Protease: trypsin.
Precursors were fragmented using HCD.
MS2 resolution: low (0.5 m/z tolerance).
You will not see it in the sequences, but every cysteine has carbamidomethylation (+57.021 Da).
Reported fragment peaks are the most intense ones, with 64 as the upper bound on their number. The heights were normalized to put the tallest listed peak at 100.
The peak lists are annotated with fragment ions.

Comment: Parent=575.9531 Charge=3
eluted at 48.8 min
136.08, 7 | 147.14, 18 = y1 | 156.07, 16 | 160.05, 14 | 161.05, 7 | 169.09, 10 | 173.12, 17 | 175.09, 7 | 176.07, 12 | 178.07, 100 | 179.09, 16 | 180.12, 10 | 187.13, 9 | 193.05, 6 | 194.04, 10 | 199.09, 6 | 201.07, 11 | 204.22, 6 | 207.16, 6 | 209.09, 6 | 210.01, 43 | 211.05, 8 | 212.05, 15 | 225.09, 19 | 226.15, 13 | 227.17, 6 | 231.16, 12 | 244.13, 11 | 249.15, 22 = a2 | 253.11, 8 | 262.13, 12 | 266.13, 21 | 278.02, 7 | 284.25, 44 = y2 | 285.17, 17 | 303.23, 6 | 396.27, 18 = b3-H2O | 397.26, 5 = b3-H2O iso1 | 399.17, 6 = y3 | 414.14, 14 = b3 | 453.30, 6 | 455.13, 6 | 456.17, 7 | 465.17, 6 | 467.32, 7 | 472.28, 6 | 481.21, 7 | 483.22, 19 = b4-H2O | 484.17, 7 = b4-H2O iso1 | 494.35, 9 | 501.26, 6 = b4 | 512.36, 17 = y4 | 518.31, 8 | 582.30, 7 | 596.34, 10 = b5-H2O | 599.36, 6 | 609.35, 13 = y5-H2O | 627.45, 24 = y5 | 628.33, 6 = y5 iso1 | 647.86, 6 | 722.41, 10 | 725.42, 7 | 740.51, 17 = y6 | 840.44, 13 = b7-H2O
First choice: EFHSLEDKLDLDHK
ID confidence: confident
Formula: C76H116N20O26; Precursor error: +0.3 ppm; Share of listed intensity explained: 31%; Bonds covered: 8 of 13; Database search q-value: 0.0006; Specificity: one end was not made by the enzyme; Order not shown by the fragments: E1-H3, L5-K8